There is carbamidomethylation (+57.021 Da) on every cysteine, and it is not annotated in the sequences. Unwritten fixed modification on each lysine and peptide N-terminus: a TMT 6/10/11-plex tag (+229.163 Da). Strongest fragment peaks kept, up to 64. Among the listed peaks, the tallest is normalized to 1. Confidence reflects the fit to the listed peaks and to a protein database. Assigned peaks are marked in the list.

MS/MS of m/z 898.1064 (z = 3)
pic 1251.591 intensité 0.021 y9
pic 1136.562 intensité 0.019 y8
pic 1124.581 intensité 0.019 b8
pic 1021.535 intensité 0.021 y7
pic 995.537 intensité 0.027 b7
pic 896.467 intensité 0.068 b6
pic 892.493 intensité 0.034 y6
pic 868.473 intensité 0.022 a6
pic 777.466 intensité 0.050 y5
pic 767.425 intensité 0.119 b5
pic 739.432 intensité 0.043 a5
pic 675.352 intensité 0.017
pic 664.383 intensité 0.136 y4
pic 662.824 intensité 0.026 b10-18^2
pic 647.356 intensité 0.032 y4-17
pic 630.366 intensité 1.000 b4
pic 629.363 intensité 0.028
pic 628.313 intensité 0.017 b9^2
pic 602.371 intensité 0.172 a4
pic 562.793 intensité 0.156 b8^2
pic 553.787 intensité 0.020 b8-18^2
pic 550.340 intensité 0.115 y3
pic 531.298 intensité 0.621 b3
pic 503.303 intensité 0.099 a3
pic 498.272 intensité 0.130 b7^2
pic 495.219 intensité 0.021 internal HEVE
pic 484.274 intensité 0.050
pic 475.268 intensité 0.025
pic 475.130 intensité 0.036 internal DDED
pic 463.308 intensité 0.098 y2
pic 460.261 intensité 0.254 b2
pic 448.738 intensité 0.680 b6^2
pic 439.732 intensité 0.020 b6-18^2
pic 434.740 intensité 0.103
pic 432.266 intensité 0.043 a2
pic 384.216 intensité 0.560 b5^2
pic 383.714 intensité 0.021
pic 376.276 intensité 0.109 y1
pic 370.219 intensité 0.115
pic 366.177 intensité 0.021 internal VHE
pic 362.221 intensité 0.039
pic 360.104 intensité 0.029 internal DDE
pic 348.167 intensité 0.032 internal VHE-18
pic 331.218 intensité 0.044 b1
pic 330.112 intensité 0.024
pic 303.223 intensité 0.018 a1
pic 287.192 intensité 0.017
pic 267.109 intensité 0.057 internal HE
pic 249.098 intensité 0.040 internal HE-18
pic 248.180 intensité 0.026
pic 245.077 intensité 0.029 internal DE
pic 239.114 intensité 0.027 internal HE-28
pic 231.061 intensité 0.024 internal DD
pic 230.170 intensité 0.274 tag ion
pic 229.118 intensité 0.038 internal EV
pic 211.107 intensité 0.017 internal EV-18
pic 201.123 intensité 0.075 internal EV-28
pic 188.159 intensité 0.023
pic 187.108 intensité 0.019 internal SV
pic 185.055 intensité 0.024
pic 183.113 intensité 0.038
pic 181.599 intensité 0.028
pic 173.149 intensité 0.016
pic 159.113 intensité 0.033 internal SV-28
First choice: TEAVHEVEMSVDDEDINSSK
ID confidence: 99%
Could also be: n/a
Mods: only the fixed ones | Chemical formula: C106[13C]8H184N26[15N]2O44S | Calculated monoisotopic mass: 2691.2951 Da | Explained intensity: 90% | Bonds covered: 18 of 19 | Residues whose order the peaks leave open: S10-V11

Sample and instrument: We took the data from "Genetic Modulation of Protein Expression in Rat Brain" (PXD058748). Species: Rattus norvegicus. Sample conditions: material: whole brain. The protein sample was treated with trypsin for digestion. The instrument was Orbitrap Fusion, and the fragmentation method was HCD.